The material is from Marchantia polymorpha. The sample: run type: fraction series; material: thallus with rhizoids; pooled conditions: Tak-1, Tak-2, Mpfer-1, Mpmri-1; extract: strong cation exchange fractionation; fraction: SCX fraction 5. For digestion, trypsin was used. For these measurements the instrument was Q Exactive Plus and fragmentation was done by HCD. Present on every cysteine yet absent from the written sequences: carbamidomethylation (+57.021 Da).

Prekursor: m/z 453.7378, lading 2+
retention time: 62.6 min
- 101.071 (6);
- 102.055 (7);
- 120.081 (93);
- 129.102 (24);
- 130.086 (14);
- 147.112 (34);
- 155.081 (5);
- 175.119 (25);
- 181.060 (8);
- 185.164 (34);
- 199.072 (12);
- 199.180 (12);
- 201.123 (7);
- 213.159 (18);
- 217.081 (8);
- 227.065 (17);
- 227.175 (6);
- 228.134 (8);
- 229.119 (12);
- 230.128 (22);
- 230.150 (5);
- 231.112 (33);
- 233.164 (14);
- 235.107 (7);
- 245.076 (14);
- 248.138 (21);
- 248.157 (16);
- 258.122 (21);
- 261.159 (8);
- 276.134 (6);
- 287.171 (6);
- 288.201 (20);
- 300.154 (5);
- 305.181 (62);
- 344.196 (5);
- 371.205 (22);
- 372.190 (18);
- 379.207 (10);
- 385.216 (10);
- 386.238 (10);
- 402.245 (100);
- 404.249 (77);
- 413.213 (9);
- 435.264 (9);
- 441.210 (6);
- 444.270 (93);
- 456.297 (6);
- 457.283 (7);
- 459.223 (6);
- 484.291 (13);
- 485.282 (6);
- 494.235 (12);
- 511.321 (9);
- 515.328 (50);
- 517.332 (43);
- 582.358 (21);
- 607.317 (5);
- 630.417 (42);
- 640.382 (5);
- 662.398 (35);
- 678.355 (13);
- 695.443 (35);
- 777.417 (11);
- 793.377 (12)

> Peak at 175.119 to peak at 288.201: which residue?
The spacing of 113.082 matches leucine or isoleucine (L/I), whose residue mass is 113.084.

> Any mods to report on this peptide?
No, nothing to report.

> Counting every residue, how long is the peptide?
Peptide length = 7 residues.

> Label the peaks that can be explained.
* 175.119 = y1 +R
* 288.201 = y2 +I
* 402.245 = y3 +N
* 515.328 = y4 +I
* 662.398 = y5 +F
* 777.417 = y6 +D
* 245.076 = b2 +ED
* 385.216 = y3-NH3
* 227.065 = b2-H2O
* 102.055 = a1
* 217.081 = a2
* 120.081 = imm F

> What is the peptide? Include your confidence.
- EDFINIR: 99%